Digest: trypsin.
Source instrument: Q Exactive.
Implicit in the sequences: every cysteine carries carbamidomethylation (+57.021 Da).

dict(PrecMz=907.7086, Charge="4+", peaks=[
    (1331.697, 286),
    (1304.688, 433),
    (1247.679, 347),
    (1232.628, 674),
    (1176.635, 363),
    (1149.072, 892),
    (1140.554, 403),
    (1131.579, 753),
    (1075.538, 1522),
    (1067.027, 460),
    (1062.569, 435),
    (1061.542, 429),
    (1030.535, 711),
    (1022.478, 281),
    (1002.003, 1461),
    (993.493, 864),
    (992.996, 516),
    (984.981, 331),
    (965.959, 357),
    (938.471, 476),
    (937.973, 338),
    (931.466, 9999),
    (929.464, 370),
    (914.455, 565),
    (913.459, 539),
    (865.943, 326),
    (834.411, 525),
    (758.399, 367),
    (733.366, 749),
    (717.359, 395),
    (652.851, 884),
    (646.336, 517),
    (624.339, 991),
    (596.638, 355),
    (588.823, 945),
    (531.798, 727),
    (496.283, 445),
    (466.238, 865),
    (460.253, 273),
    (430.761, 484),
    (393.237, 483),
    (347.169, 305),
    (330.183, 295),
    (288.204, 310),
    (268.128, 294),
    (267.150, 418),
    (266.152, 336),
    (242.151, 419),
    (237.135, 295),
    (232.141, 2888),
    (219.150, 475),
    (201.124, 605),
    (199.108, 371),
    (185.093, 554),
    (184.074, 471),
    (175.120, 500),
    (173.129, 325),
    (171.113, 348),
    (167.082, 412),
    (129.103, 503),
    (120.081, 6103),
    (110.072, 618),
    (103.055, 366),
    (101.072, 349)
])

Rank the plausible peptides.
* HVRPGLLSMANAGPNTNGSQFFVTTVPTSWLDGR 99%

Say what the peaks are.
175.120 [y1], 232.141 [y2], 347.169 [y3], 460.253 [y4], 646.336 [y5], 733.366 [y6], 834.411 [y7], 931.466 [y8], 466.238 [y8++], 1030.535 [y9], 1131.579 [y10], 1232.628 [y11], 1331.697 [y12], 237.135 [b2], 393.237 [b3], 430.761 [b8++], 496.283 [b9++], 531.798 [b10++], 1176.635 [b11], 588.823 [b11++], 1247.679 [b12], 624.339 [b12++], 1304.688 [b13], 652.851 [b13++], 758.399 [b15++], 865.943 [b17++], 596.638 [b18+++], 937.973 [b19++], 1002.003 [b20++], 1075.538 [b21++], 717.359 [b21+++], 1149.072 [b22++], 913.459 [y8-H2O], 929.464 [b19-NH3++], 992.996 [b20-H2O++], 993.493 [b20-NH3++], 1067.027 [b21-NH3++], 1140.554 [b22-NH3++], 171.113 [int. GL], 173.129 [int. LS-CO], 199.108 [int. PT], 201.124 [int. LS], 101.072 [immonium Q], 110.072 [immonium H], 120.081 [immonium F], 914.455 [y8-H2O iso1], 938.471 [b19++ iso1]